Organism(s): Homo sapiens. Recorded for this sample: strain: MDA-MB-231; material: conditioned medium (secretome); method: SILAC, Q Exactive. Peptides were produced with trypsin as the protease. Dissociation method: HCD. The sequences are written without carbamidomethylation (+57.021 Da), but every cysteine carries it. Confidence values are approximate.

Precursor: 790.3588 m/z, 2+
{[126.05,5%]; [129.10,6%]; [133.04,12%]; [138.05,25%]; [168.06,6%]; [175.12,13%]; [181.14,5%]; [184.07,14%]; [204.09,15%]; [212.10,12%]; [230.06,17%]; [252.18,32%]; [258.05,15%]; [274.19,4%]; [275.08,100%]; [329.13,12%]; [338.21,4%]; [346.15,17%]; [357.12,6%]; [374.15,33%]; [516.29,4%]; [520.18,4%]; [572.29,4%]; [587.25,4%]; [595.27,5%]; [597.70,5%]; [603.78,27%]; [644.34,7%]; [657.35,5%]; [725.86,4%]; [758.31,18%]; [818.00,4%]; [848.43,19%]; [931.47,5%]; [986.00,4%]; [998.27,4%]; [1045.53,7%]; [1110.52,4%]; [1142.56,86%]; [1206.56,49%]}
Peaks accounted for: y1 +R at 175.12, y2 +V at 274.19, y4 +NQ at 516.29, y5 +Q at 644.34, y7 +GF at 848.43, y10 +PNM(+15.99) at 1206.56, y10^2+ at 603.78, b2 +CN at 275.08, b3 +V at 374.15, y8-64 at 931.47, y10-64 at 1142.56, y10-17^2+ at 595.27, b2-17 at 258.05, b3-17 at 357.12, a1 at 133.04, a3 at 346.15, internal-PN at 212.10
Peptide candidates:
- CNVPNM(+15.99)GFQNQVR, 0.99
Monoisotopic mass: 1578.7031 Da; Explained intensity: 67%; Bonds covered: 7 of 12; From protein: Lysyl oxidase homolog 4 (LOXL4, Q96JB6); Protein's organism: Homo sapiens